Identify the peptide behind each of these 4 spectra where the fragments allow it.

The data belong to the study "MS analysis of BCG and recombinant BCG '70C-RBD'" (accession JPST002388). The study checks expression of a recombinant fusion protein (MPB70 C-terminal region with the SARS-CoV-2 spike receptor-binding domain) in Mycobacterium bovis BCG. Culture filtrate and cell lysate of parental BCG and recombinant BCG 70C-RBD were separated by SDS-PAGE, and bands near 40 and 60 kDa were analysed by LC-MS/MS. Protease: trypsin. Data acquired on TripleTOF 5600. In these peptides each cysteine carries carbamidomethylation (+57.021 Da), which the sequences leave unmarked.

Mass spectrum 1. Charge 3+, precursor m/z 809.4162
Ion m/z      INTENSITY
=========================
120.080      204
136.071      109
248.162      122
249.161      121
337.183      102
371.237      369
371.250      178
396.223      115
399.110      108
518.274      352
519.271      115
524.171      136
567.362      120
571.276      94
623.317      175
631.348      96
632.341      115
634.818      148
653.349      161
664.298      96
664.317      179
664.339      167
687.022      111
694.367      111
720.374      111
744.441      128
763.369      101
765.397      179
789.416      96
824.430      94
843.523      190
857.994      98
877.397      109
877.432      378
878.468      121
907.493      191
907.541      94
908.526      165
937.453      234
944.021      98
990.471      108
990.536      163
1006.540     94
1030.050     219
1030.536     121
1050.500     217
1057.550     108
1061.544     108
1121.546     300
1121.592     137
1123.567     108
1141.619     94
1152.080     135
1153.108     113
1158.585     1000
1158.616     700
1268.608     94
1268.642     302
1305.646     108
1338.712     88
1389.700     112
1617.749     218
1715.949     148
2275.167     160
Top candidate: LYQFAAAGDLAFPAINVN[+0.9840]DSVTK 90%
Calculated monoisotopic mass: 2425.2165 Da; Precursor error: +4.2 ppm; Observed mass: 2425.227 Da
Explained peaks:
ion	m/z
imm. F	120.08
y2	248.16
a2	249.16
internal-PAIN	396.22
y11-NH3^2+	571.28
b5	623.32
y12^2+	653.35
y6	664.32
b6	694.37
y7	763.37
b7	765.40
y8	877.43
b9	937.45
y9	990.54
b10	1050.50
y10	1061.54
b11	1121.55
y11-NH3	1141.62
y11	1158.59
b12	1268.64
y12	1305.65

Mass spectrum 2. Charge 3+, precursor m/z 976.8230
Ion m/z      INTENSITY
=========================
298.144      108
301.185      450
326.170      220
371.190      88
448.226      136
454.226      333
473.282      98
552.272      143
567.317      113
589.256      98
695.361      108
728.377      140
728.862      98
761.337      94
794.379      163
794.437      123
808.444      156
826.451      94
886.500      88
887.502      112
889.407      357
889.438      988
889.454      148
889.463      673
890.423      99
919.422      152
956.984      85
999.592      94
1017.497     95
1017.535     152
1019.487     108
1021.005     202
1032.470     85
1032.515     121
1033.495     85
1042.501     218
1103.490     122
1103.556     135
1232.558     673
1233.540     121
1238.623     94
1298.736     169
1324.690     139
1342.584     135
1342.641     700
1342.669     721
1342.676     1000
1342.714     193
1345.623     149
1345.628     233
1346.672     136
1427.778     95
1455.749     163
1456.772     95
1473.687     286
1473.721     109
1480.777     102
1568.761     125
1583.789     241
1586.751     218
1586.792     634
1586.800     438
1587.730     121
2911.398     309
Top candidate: W[+31.9898]MGSGPLTGLAEIQLPDLQPGSSIM[+15.9949]PGK 20%; WM[+31.9898]GSGPLTGLAEIQLPDLQPGSSIM[+15.9949]PGK 15%
Too few site-determining ions to place the modification firmly.
Observed mass: 2927.447 Da
Explained peaks, assuming the first:
ion	m/z
y3	301.19
internal-LPD	326.17
internal-EIQ	371.19
y4	448.23
internal-QLPD	454.23
internal-PGSSIM[+15.9949]	589.26
y14^2+	728.38
b7	761.34
y9	889.44
b9	919.42
y10	1017.50
b10	1032.47
b11	1103.49
b12	1232.56
y13-H2O	1324.69
y13	1342.67
b13	1345.63
y27-H2O^2+	1346.67
y14	1455.75
y14 iso1	1456.77
b14	1473.72
b15-H2O	1568.76
y15	1583.79
b15	1586.79

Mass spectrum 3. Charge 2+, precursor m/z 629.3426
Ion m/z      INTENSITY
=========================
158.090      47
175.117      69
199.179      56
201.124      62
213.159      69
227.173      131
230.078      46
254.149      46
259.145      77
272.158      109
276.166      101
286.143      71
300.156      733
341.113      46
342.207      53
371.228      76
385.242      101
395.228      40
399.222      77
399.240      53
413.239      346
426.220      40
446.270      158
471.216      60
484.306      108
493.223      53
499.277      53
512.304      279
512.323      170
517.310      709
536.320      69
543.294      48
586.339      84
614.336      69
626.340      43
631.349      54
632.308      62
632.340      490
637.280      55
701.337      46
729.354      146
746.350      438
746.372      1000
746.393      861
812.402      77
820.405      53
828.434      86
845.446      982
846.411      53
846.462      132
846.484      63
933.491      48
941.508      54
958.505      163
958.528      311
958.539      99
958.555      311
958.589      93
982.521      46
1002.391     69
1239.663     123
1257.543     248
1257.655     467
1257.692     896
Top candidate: ADILVNN[+0.9840]AGITR 90%; ADILVN[+0.9840]NAGITR 10%
Too few site-determining ions to place the modification firmly.
Calculated monoisotopic mass: 1256.6725 Da; Precursor error: -1.4 ppm; Observed mass: 1256.671 Da
Explained peaks, assuming the first:
ion	m/z
y1-NH3	158.09
y1	175.12
internal-IL-CO	199.18
internal-LV	213.16
internal-IL	227.17
internal-NN[+0.9840]	230.08
y2-NH3	259.15
a3	272.16
y2	276.17
b3	300.16
internal-DIL	342.21
a4	385.24
b4-H2O	395.23
b4	413.24
y4	446.27
a5	484.31
b5	512.30
y5	517.31
y10^2+	536.32
y6-H2O	614.34
b6	626.34
y6	632.34
y7-NH3	729.35
y7	746.37
b8	812.40
y8-NH3	828.43
y8	845.45
y8 iso1	846.46
y9-NH3	941.51
y9	958.53
b10	982.52
p	1257.69

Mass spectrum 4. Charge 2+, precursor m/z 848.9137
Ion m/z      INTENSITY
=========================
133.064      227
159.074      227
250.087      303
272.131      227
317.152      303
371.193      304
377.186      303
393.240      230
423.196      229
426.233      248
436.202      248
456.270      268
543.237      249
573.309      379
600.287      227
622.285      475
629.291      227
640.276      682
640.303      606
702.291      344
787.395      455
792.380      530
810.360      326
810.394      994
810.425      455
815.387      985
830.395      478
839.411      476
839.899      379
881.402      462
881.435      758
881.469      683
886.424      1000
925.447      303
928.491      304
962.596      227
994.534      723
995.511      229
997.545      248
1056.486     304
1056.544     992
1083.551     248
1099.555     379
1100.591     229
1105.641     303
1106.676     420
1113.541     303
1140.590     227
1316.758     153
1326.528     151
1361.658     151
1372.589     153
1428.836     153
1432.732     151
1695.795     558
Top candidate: GWETDLLAGLGFTASGT picked at isotope +1 99%
Calculated monoisotopic mass: 1694.8152 Da; Observed mass: 1695.813 Da (M+1 peak)
Explained peaks:
ion	m/z
y2-H2O	159.07
y4-H2O	317.15
internal-GFTA	377.19
y5	436.20
y7-H2O	622.29
y7	640.30
b6	702.29
a7	787.40
y9-H2O	792.38
y9	810.39
b7	815.39
p-H2O^2+	839.41
p-NH3^2+	839.90
y10	881.44
b8	886.42
b9-H2O	925.45
y11	994.53
b10	1056.54
b11	1113.54
b13	1361.66
b14	1432.73
p	1695.80